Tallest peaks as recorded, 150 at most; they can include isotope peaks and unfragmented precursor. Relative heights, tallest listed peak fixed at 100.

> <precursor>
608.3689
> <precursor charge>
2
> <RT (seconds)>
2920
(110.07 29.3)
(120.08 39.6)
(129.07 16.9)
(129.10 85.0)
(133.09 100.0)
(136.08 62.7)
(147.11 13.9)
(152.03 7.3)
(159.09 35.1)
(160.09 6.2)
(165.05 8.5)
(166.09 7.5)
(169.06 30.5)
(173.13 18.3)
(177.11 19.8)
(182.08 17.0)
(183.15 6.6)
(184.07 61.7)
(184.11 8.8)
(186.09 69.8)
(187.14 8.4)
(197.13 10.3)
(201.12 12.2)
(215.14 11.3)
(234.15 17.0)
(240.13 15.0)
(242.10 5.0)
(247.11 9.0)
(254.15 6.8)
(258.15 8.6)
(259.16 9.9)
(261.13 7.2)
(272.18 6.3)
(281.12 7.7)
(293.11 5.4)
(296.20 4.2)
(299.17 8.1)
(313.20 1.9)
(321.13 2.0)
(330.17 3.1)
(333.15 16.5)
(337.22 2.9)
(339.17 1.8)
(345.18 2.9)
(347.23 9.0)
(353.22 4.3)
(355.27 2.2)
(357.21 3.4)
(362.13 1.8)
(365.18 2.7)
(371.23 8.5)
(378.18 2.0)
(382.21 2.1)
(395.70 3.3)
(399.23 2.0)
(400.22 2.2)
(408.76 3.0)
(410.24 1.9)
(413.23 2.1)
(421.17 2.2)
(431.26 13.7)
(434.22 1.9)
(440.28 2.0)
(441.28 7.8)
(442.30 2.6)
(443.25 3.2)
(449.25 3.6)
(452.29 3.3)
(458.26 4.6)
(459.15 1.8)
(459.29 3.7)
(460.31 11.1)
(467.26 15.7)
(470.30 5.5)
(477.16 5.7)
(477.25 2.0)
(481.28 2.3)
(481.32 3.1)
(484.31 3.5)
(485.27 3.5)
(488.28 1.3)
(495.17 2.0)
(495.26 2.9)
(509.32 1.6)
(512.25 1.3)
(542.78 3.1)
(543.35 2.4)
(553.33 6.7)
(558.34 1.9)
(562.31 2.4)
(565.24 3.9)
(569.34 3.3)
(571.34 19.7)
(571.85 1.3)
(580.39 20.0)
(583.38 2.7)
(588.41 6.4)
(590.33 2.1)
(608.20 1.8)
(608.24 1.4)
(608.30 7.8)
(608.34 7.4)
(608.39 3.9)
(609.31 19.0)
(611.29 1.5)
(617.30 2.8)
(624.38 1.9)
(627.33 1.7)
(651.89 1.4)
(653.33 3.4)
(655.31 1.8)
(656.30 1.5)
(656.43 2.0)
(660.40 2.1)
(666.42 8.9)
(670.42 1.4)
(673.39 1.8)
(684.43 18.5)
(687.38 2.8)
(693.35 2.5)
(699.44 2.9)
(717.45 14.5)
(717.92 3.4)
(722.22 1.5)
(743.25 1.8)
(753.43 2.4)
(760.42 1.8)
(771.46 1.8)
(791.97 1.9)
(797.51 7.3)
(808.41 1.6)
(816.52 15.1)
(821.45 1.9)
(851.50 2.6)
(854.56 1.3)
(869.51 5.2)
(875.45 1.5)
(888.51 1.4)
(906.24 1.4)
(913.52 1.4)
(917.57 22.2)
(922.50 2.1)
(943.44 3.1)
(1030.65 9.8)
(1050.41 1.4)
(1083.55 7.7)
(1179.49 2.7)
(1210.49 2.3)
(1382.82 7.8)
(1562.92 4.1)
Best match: GQLTVEKLISK (high, 99%)
Chemical formula: C54H98N14O17
Calculated mass: 1214.7234 Da
Error: -0.2 ppm
Backbone bonds with an ion: 9 of 10
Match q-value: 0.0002
Source protein: Stabilin-1 (STAB1, Q9NY15)
Protein positions: 582-592
Species: Homo sapiens
Measured neutral mass: 1214.723 Da
Order not shown by the fragments: G1-Q2
Fragment assignments:
  129.10 y1-18
  186.09 b2
  169.06 b2-17
  917.57 y8
  571.34 y10-17(2+)
  234.15 y2
  816.52 y7
  717.45 y6
  147.11 y1
  460.31 y4
  1030.65 y9
  347.23 y3
  371.23 internal EKL
  299.17 b3
  588.41 y5
  470.30 internal VEKL
  869.51 b8
  458.26 internal TVEK
  353.22 internal EKL-18
  459.29 y8(2+)
  484.31 internal EKLI
  357.21 internal VEK
  443.25 internal LTVE
  330.17 internal TVE
  408.76 y7(2+)
  699.44 y6-18
  851.50 b8-18
  442.30 y4-18
  481.28 b5-18
  400.22 b4
  355.27 internal KLI
  382.21 b4-18
  571.85 y10-17(2+)+i

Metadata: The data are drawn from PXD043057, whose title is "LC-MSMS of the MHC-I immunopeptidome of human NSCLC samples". Sample: Homo sapiens. Sample conditions: material: lung tumor tissue; clinical group: non-small cell lung carcinoma; extract: MHC class I immunoprecipitation (W6/32), eluted peptides. Digestion protocol: none (no protease). MS used: orbitrap.